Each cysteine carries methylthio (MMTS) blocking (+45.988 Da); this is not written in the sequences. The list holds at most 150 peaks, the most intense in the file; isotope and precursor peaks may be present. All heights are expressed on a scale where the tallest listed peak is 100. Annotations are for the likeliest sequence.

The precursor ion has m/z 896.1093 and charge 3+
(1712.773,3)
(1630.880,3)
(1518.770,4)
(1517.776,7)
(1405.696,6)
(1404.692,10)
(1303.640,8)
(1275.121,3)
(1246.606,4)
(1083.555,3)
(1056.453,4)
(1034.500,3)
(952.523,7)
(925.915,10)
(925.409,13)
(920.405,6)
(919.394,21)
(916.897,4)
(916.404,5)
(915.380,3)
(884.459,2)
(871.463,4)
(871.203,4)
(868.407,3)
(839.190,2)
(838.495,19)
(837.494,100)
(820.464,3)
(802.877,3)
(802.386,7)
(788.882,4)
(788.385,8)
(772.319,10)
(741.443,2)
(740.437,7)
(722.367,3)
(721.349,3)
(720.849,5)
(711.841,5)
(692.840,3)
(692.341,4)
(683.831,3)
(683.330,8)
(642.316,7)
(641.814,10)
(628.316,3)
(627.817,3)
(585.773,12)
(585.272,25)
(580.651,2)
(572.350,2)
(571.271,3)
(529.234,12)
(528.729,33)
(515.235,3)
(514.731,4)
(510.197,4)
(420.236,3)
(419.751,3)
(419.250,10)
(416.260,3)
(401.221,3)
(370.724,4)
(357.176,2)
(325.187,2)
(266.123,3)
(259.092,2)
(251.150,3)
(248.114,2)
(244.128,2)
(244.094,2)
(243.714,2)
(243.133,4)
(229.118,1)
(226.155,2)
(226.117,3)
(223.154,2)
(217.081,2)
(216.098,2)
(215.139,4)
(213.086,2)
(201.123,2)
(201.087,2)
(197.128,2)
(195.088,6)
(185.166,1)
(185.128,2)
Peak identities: 837.49 [y8] | 528.73 [b9^2] | 585.27 [b10^2] | 919.39 [b8] | 838.50 [y8 isotope] | 925.41 [b16^2] | 585.77 [b10^2 isotope] | 529.23 [b9^2 isotope] | 1404.69 [y13] | 419.25 [y8^2] | 641.81 [b11^2] | 772.32 [b7] | 925.92 [b16^2 isotope] | 683.33 [b12-H2O^2] | 1303.64 [y12] | 740.44 [y7] | 952.52 [y9] | 642.32 [b11^2 isotope] | 802.39 [b14^2] | 1517.78 [y14] | 195.09 [b2] | 1405.70 [y13 isotope] | 920.41 [b8 isotope] | 711.84 [b13-H2O^2] | 720.85 [b13^2] | 916.40 [b16-H2O^2] | 215.14 [internal LT] | 1056.45 [b9] | 692.34 [b12^2] | 370.72 [y7^2] | 510.20 [b5] | 1246.61 [y11] | 1518.77 [y14 isotope] | 721.35 [b13^2 isotope] | 1630.88 [y15] | 1275.12 [y23^2] | 692.84 [b12^2 isotope] | 820.46 [y8-NH3] | 1083.56 [y10] | 419.75 [y8^2 isotope] | 226.12 [internal PAG] | 683.83 [b12-H2O^2 isotope] | 251.15 [internal HL] | 266.12 [b3] | 416.26 [y3] | 741.44 [y7 isotope] | 884.46 [y16^2] | 572.35 [y5] | 325.19 [internal PAGV] | 201.09 [internal AE] | 197.13 [internal LT-H2O] | 248.11 [b3-H2O] | 213.09 [internal DP] | 223.15 [internal HL-CO]
Best hit: HGAEDYVFHLLTGYMDPPAGVQIR
How sure: 0.99
PTMs: none
Mass error: +1.9 ppm
Intensity explained: 83%
Bond coverage: 17 of 23
Taxon: Diaphorina citri
Observed mass: 2685.306 Da
Order not fixed by the main ion series: E4-D5, Y6-V7, P18-A19, G20-V21, Q22-R24

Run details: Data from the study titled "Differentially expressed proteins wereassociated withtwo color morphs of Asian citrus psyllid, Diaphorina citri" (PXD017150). The sample was taken from Diaphorina citri. The study compares protein profiles of blue and non-blue (gray and yellow) color morphs of the Asian citrus psyllid, which differ in flight capacity and in how efficiently they transmit the Huanglongbing-associated bacterium. It also asks how infection with that bacterium changes the abundance of immunity-related proteins in each morph. Proteins were digested with trypsin. Measured on Q Exactive.